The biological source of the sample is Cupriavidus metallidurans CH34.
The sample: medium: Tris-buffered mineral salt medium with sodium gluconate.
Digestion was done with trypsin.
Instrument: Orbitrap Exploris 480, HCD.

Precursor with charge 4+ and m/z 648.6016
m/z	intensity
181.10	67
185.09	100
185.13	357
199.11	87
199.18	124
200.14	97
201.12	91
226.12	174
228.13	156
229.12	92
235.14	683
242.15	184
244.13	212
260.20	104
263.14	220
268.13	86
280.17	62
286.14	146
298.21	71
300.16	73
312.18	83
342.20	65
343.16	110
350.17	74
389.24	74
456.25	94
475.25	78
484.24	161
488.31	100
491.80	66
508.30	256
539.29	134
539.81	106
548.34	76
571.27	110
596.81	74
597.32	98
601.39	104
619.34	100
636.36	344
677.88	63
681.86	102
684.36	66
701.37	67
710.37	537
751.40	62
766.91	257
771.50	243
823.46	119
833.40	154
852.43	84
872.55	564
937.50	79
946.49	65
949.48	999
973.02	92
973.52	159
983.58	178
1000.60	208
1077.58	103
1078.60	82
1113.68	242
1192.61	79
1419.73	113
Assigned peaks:
181.10  int(PT-H2O)
185.09  int(SP)
199.11  int(PT)
201.12  int(TV)
226.12  int(QP)
228.13  int(IGG)
229.12  int(DL)
235.14  a2
244.13  int(DK)
263.14  b2
268.13  int(SPT-H2O)
286.14  int(SPT)
300.16  int(ADL)
312.18  y2
342.20  int(DLL)
343.16  int(GGLD)
350.17  b3
475.25  y8++
508.30  y4
539.29  y9++
596.81  y10++
597.32  y10++ iso1
619.34  y5-NH3
636.36  y5
681.86  y12++
701.37  y13-H2O++
710.37  y13++
751.40  y6
766.91  y14++
823.46  y15++
833.40  b8
852.43  y7
937.50  y17++
946.49  b9
949.48  y8
973.02  y18++
973.52  y18++ iso1
1077.58  y9
1192.61  y10
1419.73  y13
Rank 1: YVSPTVADLLIGGLDKPTDQPVHR - secure, 99%
Modified residues: none
Monoisotopic mass: 2590.3755 Da
Matched intensity: 65%
Cleavages seen: 17 of 23
From protein: Response regulator, NarL-family (Rmet_0090, Q1LSA0)
Protein's organism: Cupriavidus metallidurans
Observed mass: 2590.377 Da
Probable co-eluting peptide: AILQTGLIVELK, 2+, precursor 649.41. Ions: b2 185.13, y2 260.20, b3 298.21, y3 389.24, y4 488.31, y5 601.39, y8 872.55, y9 1000.60